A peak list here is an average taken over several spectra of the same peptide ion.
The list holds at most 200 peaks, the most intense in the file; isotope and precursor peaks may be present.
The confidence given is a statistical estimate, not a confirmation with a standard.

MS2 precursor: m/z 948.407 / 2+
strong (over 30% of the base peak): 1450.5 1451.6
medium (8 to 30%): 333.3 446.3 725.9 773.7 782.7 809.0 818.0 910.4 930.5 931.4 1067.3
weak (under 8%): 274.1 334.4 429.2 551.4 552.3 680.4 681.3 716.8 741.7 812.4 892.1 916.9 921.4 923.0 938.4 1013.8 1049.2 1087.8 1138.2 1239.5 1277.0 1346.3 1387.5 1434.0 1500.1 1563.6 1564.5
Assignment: NFALPNTAEEEENM(+15.99)DR
Match confidence: almost certain, 99%
Alternative assignments: none found
Elemental formula: C77H118N22O32S; Explained intensity: 78%; Backbone bonds with an ion: 8 of 15; Organism: Schizosaccharomyces pombe
What each peak is:
| m/z | ion |
|---|---|
| 333.3 | b3 |
| 429.2 | b4-NH3 |
| 446.3 | b4 |
| 551.4 | y4 |
| 552.3 | y4 M+1 |
| 680.4 | y5 |
| 716.8 | y12-H2O²⁺ |
| 725.9 | y12²⁺ |
| 782.7 | y13²⁺ |
| 809.0 | y14-H2O²⁺ or y6 |
| 812.4 | b8-NH3 |
| 818.0 | y14²⁺ |
| 921.4 | y7-NH3 |
| 930.5 | a9 |
| 938.4 | y7 |
| 1067.3 | y8 |
| 1239.5 | y10 |
| 1450.5 | y12 |
| 1451.6 | y12 M+1 |
| 1563.6 | y13 |
| 1564.5 | y13 M+1 |

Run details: Sample: Schizosaccharomyces pombe. Fragmentation was done with CID. MS2 resolution: low (0.5 m/z tolerance).